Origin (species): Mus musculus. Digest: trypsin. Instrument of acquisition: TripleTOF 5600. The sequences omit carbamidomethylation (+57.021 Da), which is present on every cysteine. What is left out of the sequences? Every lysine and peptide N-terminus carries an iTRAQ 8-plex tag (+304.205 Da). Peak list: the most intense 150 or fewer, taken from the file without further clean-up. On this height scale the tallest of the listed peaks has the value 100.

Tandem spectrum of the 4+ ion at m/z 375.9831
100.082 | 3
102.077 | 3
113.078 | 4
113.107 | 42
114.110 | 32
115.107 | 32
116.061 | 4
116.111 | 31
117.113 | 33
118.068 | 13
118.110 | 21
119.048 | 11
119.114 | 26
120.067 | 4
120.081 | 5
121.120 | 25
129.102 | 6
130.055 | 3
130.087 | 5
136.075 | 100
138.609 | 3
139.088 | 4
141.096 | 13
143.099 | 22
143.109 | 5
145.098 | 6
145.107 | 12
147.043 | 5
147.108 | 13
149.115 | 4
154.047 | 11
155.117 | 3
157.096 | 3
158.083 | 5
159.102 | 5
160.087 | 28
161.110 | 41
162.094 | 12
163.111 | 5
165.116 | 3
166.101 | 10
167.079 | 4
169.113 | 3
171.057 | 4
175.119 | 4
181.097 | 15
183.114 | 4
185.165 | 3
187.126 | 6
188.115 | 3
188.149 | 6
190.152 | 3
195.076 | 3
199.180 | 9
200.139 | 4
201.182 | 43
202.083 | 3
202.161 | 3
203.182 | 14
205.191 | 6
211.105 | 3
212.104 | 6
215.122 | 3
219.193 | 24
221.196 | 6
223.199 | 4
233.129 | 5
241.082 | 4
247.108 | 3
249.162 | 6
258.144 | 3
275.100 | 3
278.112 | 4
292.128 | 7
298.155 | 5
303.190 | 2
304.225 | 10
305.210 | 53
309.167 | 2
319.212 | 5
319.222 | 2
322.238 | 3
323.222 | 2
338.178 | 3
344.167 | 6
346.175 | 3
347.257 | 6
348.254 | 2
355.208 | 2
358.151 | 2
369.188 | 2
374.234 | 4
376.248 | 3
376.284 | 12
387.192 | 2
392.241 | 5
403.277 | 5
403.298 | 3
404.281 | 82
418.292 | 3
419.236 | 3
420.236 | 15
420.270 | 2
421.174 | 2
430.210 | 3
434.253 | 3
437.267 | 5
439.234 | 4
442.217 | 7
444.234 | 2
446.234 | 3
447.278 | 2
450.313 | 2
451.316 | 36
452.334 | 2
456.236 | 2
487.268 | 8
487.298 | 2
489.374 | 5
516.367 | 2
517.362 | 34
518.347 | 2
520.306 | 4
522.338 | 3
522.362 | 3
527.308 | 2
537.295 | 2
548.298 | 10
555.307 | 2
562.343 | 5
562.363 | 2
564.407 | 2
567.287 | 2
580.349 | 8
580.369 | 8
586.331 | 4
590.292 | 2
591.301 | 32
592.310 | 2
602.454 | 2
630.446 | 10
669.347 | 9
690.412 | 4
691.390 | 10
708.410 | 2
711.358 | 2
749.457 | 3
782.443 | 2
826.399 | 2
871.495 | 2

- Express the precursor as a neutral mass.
  It comes to 1499.903 Da, via (m/z − 1.00728) × 4.

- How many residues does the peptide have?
  7 amino acid residues.

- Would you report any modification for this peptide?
  No.

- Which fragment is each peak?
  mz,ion
451.32,y(1) +K
708.41,y(3) +QE
404.28,b(1) +V
517.36,b(2) +I
630.45,b(3) +I
562.34,y(2)-H2O
691.39,y(3)-NH3
602.45,a(3)
136.08,imm(Y)
305.21,tag ion
113.11,reporter
114.11,reporter
115.11,reporter
116.11,reporter
117.11,reporter
118.11,reporter
119.11,reporter
121.12,reporter

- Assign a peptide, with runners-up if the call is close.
  1. VIIYQEK: confident

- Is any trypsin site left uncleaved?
  Missed sites: 0.

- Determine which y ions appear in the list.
  y1 and y3.

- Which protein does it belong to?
  Poly(U)-binding-splicing factor PUF60 (Puf60, Q3UEB3), residues 501 to 507.

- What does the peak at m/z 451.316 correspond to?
  m/z 451.316: y(1), the last residue (K), charge 1+.